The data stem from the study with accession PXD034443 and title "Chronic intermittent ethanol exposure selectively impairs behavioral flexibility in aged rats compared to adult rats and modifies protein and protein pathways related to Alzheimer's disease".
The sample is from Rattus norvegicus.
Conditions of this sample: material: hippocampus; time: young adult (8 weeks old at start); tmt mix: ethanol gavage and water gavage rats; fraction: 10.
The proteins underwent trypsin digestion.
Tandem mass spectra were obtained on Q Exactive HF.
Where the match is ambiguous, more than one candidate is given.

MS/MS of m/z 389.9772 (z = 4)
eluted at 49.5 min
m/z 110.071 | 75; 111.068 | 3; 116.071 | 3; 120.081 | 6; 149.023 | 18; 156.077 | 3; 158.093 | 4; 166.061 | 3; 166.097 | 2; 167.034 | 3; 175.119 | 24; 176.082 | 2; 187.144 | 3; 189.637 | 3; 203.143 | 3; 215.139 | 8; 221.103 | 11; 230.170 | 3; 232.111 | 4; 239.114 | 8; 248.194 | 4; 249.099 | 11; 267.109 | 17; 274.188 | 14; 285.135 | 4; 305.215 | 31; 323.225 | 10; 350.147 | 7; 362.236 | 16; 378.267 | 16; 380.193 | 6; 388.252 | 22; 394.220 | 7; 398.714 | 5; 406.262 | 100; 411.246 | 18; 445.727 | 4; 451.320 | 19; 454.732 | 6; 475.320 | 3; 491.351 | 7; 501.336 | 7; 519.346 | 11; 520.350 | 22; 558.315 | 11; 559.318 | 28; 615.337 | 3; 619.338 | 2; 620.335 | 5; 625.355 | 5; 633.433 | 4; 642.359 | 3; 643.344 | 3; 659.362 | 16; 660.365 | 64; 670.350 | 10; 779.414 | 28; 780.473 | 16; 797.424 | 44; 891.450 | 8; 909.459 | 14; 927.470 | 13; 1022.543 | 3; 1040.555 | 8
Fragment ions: {"175.119": "y1 +R", "274.188": "y2 +V", "411.246": "y3 +H", "558.315": "y4 +F", "659.362": "y5 +T", "398.714": "y6(2+) +H", "406.262": "b1 +[TMTpro]-T", "519.346": "b2 +I", "642.359": "b8(2+)", "158.093": "y1-NH3", "394.220": "y3-NH3", "501.336": "b2-H2O", "378.267": "a1", "491.351": "a2", "380.193": "int(LEH)", "110.071": "imm H", "120.081": "imm F", "305.215": "tag ion"}
Sequences that fit:
  [TMTpro]-TILEHTFHVR (prob. 0.99)
PTMs: a TMTpro tag on the N-terminus
Elemental formula: C65[13C]7H114N18[15N]2O18
Protein's organism: Rattus norvegicus
Measured neutral mass: 1555.880 Da
Residues the ladder does not order: L3-E4